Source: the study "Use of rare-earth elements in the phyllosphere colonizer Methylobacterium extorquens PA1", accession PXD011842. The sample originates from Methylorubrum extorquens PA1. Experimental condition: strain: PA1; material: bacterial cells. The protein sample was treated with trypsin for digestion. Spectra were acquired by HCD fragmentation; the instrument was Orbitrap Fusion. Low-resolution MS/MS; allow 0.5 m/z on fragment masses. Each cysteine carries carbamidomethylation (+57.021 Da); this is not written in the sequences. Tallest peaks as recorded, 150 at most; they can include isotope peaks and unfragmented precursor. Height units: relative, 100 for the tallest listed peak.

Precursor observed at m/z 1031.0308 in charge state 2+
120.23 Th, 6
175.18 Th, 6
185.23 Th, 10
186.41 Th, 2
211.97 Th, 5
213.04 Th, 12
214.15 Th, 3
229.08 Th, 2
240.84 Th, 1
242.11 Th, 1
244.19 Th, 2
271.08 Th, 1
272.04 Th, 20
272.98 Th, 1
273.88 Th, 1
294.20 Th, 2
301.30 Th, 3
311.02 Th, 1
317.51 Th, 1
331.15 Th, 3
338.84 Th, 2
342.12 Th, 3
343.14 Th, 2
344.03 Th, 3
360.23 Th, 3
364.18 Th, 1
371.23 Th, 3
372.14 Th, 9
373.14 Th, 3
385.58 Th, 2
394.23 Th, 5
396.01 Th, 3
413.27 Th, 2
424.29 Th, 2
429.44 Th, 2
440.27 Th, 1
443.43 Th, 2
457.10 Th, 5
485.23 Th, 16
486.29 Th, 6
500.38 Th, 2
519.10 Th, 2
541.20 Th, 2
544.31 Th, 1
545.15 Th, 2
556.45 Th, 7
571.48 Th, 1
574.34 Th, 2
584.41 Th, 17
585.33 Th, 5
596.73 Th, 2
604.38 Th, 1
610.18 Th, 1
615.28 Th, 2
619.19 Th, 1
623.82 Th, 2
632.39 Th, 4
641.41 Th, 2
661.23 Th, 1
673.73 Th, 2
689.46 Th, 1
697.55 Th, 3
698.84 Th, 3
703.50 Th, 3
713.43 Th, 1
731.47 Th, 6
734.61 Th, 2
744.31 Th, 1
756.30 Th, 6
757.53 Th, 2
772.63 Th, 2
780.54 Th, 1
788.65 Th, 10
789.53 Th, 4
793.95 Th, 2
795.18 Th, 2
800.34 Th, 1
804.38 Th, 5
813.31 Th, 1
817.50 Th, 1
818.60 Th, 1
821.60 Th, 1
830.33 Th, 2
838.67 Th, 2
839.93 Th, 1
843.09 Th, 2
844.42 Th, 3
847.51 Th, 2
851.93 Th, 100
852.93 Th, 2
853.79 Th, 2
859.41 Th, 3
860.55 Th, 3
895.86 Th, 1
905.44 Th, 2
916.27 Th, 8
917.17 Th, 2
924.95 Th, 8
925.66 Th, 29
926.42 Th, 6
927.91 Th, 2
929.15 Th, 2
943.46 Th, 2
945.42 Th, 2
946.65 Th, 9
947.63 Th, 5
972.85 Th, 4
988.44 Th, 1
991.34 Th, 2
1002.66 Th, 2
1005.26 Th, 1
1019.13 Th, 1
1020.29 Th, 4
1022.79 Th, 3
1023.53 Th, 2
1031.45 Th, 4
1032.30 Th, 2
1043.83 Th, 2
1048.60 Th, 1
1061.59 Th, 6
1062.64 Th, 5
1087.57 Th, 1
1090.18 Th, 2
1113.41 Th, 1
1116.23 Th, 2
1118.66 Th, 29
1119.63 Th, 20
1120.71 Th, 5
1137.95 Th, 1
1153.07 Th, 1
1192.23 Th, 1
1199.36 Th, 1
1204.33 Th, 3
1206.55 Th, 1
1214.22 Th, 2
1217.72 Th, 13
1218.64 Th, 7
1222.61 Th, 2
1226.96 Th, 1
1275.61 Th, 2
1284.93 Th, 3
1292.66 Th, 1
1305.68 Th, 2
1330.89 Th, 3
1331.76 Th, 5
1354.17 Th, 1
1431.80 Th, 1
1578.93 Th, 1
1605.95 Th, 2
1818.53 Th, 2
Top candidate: LVFPGGCLVGDSAGFVNVPR - confident, 99%
Modified residues: only the fixed ones; Calculated mass: 2060.0513 Da; Matched intensity: 39%; Order not shown by the fragments: L1-V2, P4-L8, G14-F15
Identified fragments: 120.23 = imm F | 175.18 = y1 | 185.23 = a2 | 213.04 = b2 | 272.04 = y2 | 360.23 = b3 | 371.23 = y3 | 485.23 = y4 | 584.41 = y5 | 585.33 = y5 isotope | 703.50 = a7 | 788.65 = y7 | 789.53 = y7 isotope | 844.42 = b8 | 859.41 = y8 | 924.95 = y18 2+ | 925.66 = b9-H2O | 946.65 = y9 | 947.63 = y9 isotope | 1061.59 = y10 | 1118.66 = y11 | 1119.63 = y11 isotope | 1217.72 = y12 | 1218.64 = y12 isotope